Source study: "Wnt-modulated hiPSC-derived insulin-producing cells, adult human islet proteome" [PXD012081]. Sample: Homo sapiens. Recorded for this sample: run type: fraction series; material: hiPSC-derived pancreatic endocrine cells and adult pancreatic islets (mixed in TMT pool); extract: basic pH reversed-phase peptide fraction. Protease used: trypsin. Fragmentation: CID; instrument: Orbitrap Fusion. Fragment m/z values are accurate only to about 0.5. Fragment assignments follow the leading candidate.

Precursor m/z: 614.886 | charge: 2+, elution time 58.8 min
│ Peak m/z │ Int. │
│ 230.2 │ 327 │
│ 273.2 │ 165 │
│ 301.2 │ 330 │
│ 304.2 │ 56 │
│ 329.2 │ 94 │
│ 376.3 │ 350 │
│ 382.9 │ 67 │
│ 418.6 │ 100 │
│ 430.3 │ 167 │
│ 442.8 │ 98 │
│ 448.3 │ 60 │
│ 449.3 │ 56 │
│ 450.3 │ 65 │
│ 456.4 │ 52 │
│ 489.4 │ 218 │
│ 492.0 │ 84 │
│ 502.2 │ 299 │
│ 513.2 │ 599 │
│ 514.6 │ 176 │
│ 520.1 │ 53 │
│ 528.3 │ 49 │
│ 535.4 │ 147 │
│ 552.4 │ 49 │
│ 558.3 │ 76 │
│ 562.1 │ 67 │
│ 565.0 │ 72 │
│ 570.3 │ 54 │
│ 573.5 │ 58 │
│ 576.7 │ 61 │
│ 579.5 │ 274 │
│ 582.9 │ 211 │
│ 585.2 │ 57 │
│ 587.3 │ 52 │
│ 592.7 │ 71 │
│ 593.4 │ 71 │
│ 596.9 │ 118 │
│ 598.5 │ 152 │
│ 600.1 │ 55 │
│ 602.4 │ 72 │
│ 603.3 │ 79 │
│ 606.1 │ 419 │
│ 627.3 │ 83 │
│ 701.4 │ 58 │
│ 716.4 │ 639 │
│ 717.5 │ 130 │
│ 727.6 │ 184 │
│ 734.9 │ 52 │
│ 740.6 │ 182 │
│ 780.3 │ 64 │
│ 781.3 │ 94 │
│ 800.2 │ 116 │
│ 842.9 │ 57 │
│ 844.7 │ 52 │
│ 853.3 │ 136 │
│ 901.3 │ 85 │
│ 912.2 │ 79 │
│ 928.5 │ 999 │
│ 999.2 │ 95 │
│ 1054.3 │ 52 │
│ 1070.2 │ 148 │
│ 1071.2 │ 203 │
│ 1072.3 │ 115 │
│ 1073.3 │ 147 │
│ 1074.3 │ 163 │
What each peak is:
928.5 → y(6)
716.4 → y(4)
513.2 → b(3)
606.1 → precursor-H2O^2+
376.3 → y(1)
301.2 → b(1)
489.4 → y(2)
273.2 → a(1)
717.5 → y(4) isotope
627.3 → b(4)
602.4 → y(3)
Match: [TMT6plex]-APDNIIK[TMT6plex]
Estimated probability: 99%
Formula: C50[13C]8H99N11[15N]2O15
Calculated monoisotopic mass: 1227.7593 Da
Intensity explained: 42%
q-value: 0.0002
Measured neutral mass: 1227.757 Da
Order taken from the database: P2-D3